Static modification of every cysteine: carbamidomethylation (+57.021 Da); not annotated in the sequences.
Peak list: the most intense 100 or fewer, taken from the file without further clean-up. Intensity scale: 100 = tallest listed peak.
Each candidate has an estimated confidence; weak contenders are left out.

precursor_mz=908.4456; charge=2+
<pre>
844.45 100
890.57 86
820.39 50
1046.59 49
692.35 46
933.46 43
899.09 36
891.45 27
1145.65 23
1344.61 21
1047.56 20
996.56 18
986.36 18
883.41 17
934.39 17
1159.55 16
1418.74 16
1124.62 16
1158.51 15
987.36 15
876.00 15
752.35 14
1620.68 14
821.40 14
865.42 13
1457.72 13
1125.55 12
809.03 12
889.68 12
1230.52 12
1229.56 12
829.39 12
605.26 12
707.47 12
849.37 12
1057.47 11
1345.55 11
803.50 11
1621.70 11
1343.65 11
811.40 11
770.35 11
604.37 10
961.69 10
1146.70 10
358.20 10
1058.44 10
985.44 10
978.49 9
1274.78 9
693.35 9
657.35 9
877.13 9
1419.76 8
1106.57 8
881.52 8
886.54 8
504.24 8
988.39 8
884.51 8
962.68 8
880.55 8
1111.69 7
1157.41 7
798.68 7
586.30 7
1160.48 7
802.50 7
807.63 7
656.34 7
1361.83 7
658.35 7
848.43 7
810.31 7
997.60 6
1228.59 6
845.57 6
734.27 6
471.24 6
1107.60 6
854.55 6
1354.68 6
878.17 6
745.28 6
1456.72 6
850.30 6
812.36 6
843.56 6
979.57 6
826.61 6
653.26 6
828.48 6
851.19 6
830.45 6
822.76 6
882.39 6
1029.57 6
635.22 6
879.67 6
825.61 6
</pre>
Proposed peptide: GPGGEGSEVLLQSTSNQR
Posterior probability: 99%
Chemical formula: C73H122N24O30 | Calculated mass: 1814.8759 Da | Intensity explained: 39% | Backbone bonds with an ion: 10 of 17 | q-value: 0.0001 | Source protein: SBP-type domain-containing protein (CHLRE_01g070932v5, A0A2K3E8I6) | Position in protein: 137-154 | Species: Chlamydomonas reinhardtii | Precursor neutral mass: 1814.877 Da | Stretches of unproven order: G1-E5, S15-R18
Annotated peaks:
y7	820.39
y9	1046.59
y6	692.35
y8	933.46
precursor-H2O^2	899.09
y10	1145.65
y9+i	1047.56
b11	996.56
b10	883.41
y8+i	934.39
y13	1418.74
b12	1124.62
b9-H2O	752.35
y7+i	821.40
b10-H2O	865.42
b12+i	1125.55
y5	605.26
b9	770.35
y10+i	1146.70
b11-H2O	978.49
y11	1274.78
y6+i	693.35
y13+i	1419.76
b12-H2O	1106.57
y4	504.24
b10+i	884.51
y12	1361.83
b11+i	997.60
b11-H2O+i	979.57
b8-H2O	653.26
y9-NH3	1029.57

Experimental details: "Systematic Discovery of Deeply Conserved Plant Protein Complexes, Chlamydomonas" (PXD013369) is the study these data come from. Sample source (organism): Chlamydomonas reinhardtii. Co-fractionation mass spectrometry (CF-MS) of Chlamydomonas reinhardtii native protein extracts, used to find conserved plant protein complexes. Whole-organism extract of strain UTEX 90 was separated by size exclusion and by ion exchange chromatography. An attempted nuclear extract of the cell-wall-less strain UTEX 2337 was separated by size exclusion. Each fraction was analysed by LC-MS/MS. Experimental condition: run type: fraction series; material: whole cells; fraction: 50. Proteolysis: trypsin. Peptides were fragmented with CID. The fragment scans are low resolution (about ±0.5 m/z).